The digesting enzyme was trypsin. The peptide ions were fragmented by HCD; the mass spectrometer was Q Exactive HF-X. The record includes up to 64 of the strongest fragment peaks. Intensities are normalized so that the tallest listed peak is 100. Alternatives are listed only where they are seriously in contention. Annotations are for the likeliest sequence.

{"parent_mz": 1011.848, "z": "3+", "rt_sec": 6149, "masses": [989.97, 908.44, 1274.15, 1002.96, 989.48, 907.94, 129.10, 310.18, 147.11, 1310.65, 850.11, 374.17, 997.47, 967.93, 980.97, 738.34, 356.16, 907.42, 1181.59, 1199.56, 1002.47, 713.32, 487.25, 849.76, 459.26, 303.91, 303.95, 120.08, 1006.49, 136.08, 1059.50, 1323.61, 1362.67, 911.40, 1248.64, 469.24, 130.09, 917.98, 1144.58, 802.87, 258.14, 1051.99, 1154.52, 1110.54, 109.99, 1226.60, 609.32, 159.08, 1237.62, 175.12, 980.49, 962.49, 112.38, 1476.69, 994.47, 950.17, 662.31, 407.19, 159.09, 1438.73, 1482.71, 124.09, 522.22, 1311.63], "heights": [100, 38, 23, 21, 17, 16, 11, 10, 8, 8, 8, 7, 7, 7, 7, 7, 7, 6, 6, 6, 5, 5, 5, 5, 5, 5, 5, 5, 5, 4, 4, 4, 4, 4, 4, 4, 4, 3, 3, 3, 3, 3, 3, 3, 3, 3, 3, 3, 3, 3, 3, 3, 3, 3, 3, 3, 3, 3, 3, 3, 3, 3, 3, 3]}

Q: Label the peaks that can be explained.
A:
147.11: y1
310.18: y2
609.32: y5
997.47: y8
1110.54: y9
1181.59: y10
1310.65: y11
1438.73: y12
917.98: y16^2
1274.15: y22^2
159.08: b2
374.17: b5
487.25: b6
1199.56: b12
1482.71: b15
962.49: b19^2
1248.64: b24^2
1362.67: b26^2
129.10: y1-H2O
130.09: y1-NH3
407.19: y3-H2O
356.16: b5-H2O
469.24: b6-H2O
459.26: a6
258.14: SGI internal
713.32: PYHSEV internal
136.08: imm. Y

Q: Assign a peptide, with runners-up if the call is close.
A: SAASGIPYHSEVPVSLKEAIC[+57.0215]EVALDYK [very strong]

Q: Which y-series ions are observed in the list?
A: y1, y2, y5, y8, y9, y10, y11, y12, y16 and y22.

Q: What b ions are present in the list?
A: b2, b5, b6, b12, b15, b19, b24 and b26.